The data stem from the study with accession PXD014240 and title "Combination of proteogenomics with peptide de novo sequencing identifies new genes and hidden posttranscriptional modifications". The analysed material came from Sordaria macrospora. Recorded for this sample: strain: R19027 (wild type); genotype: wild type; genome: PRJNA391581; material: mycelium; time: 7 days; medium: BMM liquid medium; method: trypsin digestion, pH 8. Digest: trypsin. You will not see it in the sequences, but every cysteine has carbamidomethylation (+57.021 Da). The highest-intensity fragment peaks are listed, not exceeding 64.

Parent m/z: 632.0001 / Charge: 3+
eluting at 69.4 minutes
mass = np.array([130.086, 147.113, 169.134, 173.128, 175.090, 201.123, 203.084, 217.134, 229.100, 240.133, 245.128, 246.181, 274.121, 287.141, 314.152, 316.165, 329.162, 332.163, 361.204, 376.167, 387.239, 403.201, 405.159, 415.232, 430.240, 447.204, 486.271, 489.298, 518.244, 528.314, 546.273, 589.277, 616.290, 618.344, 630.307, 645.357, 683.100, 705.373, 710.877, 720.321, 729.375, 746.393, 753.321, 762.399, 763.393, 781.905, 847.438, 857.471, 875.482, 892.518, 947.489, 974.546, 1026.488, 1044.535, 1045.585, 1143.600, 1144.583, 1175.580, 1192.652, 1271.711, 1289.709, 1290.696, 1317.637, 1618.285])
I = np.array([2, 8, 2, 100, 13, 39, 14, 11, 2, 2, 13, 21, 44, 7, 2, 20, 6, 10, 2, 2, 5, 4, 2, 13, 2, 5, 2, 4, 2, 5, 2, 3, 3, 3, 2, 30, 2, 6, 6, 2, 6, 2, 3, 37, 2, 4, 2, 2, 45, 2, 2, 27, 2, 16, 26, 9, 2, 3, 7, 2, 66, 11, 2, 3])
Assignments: y1 147.113 | y2 246.181 | y3 361.204 | y4 489.298 | y5 618.344 | y6 705.373 | y7 762.399 | y8 875.482 | y9 974.546 | y10 1045.585 | y11 1192.652 | y12 1289.709 | y12++ 645.357 | y13++ 710.877 | y14++ 746.393 | y15++ 781.905 | y16++ 847.438 | b2 201.123 | b3 332.163 | b4 403.201 | y1-NH3 130.086 | y8-H2O 857.471 | b3-H2O 314.152 | a2 173.128 | precursor++ 947.489 | int(MA-CO) 175.090 | int(MA) 203.084 | int(PF-CO) 217.134 | int(MP) 229.100 | int(PF) 245.128 | int(MAA) 274.121 | int(PFA) 316.165 | int(MPF) 376.167 | int(MAAM) 405.159 | int(PFAV) 415.232 | int(AMPF) 447.204 | int(PFAVI) 528.314
Top hit: SLMAAMPFAVIGSEKDVK (99%)
Molecular formula: C84H140N20O25S2 | Calculated monoisotopic mass: 1892.9740 Da | Matched intensity: 85% | Protein match: Septin-type G domain-containing protein (SMACR_02641, A0A8S9A615) | Species: Sordaria macrospora | Order not fixed by the main ion series: S1-L2